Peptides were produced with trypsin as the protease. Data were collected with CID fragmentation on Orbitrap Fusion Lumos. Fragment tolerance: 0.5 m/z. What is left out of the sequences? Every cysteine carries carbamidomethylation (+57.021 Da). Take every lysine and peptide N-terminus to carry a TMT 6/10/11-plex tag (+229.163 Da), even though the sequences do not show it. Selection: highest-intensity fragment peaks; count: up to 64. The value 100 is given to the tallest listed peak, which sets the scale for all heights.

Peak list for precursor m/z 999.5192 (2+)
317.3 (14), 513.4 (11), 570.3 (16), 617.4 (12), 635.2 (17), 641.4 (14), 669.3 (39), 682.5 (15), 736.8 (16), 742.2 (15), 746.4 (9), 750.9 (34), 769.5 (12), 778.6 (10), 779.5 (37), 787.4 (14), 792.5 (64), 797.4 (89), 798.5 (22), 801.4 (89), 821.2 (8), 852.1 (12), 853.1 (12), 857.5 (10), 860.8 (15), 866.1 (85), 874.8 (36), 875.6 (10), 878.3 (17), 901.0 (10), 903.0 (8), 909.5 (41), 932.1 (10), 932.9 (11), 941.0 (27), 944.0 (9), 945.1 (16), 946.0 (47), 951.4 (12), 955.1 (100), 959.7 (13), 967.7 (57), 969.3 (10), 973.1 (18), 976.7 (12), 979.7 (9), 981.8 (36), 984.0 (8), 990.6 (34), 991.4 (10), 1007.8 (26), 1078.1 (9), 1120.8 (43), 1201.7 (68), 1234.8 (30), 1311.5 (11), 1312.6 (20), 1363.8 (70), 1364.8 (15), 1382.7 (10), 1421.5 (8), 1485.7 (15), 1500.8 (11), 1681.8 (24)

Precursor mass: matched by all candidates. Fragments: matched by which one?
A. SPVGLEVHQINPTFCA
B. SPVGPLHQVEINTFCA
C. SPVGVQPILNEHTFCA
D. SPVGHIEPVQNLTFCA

The peptide is SPVGVQPILNEHTFCA (C). For the b and y ions, the match counts are 11 for A, 11 for B, 21 for C and 12 for D.

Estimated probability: 99%
Fragment assignments: 635.2 (y5) | 878.3 (y7) | 1201.7 (y10) | 1485.7 (y13) | 1681.8 (y15) | 317.3 (b1) | 513.4 (b3) | 570.3 (b4) | 669.3 (b5) | 797.4 (b6) | 1007.8 (b8) | 1120.8 (b9) | 1234.8 (b10) | 1363.8 (b11) | 1500.8 (b12) | 750.9 (b12^2+) | 801.4 (b13^2+) | 955.1 (b15^2+) | 617.4 (y5-18) | 1312.6 (y11-17) | 779.5 (b6-18) | 641.4 (a5) | 769.5 (a6) | 990.6 (parent-18^2+) | 798.5 (b6 iso1) | 1364.8 (b11 iso1)